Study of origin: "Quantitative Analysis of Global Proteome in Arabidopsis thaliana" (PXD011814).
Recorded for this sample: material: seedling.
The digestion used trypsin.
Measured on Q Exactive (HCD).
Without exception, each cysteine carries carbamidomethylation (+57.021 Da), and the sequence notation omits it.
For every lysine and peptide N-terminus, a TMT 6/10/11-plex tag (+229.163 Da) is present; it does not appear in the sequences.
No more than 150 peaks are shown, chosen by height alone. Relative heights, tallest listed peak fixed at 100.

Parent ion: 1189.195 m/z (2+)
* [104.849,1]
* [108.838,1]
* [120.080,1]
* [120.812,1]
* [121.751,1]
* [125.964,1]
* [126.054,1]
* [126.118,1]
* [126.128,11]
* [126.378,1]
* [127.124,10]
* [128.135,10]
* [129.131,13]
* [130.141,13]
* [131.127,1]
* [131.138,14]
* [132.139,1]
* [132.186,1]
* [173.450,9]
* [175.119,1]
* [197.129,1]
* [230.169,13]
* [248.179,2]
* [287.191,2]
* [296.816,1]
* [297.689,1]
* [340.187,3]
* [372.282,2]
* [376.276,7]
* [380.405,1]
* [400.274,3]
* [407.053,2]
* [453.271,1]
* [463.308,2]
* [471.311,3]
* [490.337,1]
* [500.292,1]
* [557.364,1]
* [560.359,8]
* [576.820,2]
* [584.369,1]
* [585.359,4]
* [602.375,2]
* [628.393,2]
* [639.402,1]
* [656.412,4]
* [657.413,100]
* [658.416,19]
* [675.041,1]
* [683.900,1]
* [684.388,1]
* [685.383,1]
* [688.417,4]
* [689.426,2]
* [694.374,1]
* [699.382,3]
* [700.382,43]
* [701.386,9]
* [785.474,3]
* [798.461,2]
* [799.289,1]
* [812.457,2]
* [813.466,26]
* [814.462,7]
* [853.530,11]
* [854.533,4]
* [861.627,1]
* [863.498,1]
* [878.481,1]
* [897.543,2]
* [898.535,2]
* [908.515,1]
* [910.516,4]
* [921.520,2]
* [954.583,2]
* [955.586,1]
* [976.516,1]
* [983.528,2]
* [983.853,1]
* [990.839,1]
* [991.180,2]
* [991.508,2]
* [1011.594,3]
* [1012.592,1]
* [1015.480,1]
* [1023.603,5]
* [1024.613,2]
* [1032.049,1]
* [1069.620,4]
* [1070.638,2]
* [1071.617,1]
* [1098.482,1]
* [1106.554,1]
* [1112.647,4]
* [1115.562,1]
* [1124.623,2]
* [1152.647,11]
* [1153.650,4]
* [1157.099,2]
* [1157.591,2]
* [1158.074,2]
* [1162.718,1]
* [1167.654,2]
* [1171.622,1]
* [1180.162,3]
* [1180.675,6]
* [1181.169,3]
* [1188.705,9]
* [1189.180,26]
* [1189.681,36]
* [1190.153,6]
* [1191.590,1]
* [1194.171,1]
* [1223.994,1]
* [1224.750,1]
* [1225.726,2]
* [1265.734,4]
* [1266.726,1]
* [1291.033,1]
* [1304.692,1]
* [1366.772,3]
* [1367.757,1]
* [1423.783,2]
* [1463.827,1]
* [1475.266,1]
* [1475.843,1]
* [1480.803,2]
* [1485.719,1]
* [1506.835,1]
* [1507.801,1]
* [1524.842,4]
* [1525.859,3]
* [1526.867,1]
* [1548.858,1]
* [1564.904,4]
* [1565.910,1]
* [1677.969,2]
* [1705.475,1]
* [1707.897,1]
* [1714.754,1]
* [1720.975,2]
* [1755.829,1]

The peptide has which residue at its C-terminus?
It is lysine (K).

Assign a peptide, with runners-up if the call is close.
GLANDLPLELTGTPVPPSK
Certainty: 0.99

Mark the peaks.
657.413 -> y4, 700.382 -> b5, 1189.681 -> p++ 13C, 1189.180 -> p++, 813.466 -> b6, 658.416 -> y4 13C, 131.138 -> tag reporter, 230.169 -> cleaved tag, 129.131 -> tag reporter, 130.141 -> tag reporter, 126.128 -> tag reporter, 1152.647 -> b9, 853.530 -> y6, 128.135 -> tag reporter, 127.124 -> tag reporter, 701.386 -> b5 13C, 560.359 -> y3, 376.276 -> y1, 814.462 -> b6 13C, 1180.675 -> p-NH3++, 1023.603 -> b8, 585.359 -> b4, 1265.734 -> b10, 1524.842 -> b13, 854.533 -> y6 13C, 1153.650 -> b9 13C, 1564.904 -> y13, 910.516 -> b7, 1112.647 -> y9, 471.311 -> b3, 400.274 -> b2, 1011.594 -> y8, 785.474 -> a6, 1181.169 -> p-NH3++ 13C, 1366.772 -> b11, 340.187 -> internal-PLE, 1180.162 -> p-H2O++, 954.583 -> y7, 1225.726 -> y10, 1024.613 -> b8 13C, 463.308 -> y2, 287.191 -> b1, 372.282 -> a2, 1423.783 -> b12, 1720.975 -> b15, 1677.969 -> y14, 1507.801 -> b13-NH3, 453.271 -> internal-LPLE, 1506.835 -> b13-H2O, 1012.592 -> y8 13C, 955.586 -> y7 13C, 1565.910 -> y13 13C, 639.402 -> y4-H2O, 197.129 -> internal-PV, 126.118 -> tag reporter

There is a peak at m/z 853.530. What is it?
You are looking at y6 at m/z 853.530, which corresponds to the last 6 residues (PVPPSK), charge 1+.

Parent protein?
Allene oxide cyclase 2, chloroplastic (AOC2, Q9LS02), residues 213 to 231; number of other genes with the same peptide: 1.

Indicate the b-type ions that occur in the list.
b1, b2, b3, b4, b5, b6, b7, b8, b9, b10, b11, b12, b13 and b15.